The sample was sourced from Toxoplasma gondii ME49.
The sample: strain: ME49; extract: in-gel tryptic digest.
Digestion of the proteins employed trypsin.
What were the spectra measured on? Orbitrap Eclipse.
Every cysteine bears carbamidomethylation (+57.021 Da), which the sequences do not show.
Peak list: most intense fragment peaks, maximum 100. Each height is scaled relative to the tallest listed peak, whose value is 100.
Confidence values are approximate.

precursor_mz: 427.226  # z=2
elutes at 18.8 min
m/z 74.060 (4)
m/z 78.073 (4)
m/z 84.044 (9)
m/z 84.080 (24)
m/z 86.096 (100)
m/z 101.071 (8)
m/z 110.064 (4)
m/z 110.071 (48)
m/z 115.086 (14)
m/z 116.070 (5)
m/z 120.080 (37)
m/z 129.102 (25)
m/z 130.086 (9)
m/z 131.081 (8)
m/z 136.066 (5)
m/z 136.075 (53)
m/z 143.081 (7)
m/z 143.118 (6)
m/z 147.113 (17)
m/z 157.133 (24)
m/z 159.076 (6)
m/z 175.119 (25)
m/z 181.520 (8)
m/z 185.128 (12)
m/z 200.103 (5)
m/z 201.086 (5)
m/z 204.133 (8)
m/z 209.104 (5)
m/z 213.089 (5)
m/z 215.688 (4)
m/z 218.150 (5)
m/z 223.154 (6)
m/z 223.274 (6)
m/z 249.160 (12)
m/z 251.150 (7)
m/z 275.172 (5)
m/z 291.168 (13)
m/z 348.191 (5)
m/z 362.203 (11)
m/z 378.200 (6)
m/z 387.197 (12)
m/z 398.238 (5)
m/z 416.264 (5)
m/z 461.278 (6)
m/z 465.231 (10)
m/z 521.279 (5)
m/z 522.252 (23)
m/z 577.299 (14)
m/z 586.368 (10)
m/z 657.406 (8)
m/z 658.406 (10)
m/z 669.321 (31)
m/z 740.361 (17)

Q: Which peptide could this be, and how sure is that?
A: LAFGSSSGK
Conf.: firm

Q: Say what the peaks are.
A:
imm K-NH3 84.080
imm L/I 86.096
imm F 120.080
y1-H2O 129.102
y1-NH3 130.086
y1 147.113
a2 157.133
b2 185.128
y2 204.133
y3 291.168
y4 378.200
y5 465.231
y6 522.252
y7 669.321
y8 740.361

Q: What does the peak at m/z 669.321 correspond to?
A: You are looking at y7 at m/z 669.321, which corresponds to the last 7 residues (FGSSSGK), charge 1+.